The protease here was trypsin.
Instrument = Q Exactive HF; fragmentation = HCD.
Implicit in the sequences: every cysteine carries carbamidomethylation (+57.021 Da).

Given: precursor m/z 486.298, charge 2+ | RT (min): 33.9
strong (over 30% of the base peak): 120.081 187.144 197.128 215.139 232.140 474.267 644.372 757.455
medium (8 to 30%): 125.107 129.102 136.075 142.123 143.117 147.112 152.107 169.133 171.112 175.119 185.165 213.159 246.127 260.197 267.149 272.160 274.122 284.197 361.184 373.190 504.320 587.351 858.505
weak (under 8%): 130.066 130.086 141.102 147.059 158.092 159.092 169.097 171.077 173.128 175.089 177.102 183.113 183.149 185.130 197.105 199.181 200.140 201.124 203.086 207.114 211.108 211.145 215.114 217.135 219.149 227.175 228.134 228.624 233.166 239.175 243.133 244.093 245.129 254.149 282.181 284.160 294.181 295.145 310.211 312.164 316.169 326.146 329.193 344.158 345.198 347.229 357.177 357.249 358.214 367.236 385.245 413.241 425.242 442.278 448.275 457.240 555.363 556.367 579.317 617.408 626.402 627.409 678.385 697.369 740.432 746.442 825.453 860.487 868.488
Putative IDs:
* LTLGILEGR (prob. 0.99)
Formula: C43H78N12O13
Neutral mass: 970.581 Da
Residues whose order the peaks leave open: none
Ion assignments:
| m/z | ion |
|---|---|
| 175.12 | y1 |
| 232.14 | y2 |
| 361.18 | y3 |
| 474.27 | y4 |
| 587.35 | y5 |
| 294.18 | y5++ |
| 644.37 | y6 |
| 757.46 | y7 |
| 858.51 | y8 |
| 215.14 | b2 |
| 385.25 | b4 |
| 158.09 | y1-NH3 |
| 215.11 | y2-NH3 |
| 344.16 | y3-NH3 |
| 457.24 | y4-NH3 |
| 740.43 | y7-NH3 |
| 197.13 | b2-H2O |
| 310.21 | b3-H2O |
| 367.24 | b4-H2O |
| 187.14 | a2 |
| 357.25 | a4 |
| 143.12 | int(LG-CO) |
| 171.11 | int(LG) |
| 199.18 | int(IL-CO) |
| 227.18 | int(IL) |
| 243.13 | int(LE) |
| 254.15 | int(TLG-H2O) |
| 272.16 | int(TLG) |
| 284.20 | int(LGI) |
| 413.24 | int(GILE) |
Another precursor seems to contribute: FFVMTSLK, 2+, precursor 486.77. Ions: y1 147.11, y2 260.20, b2 295.15, y3 347.23, y4 448.28, y5 579.32, y6 678.39, y7 825.45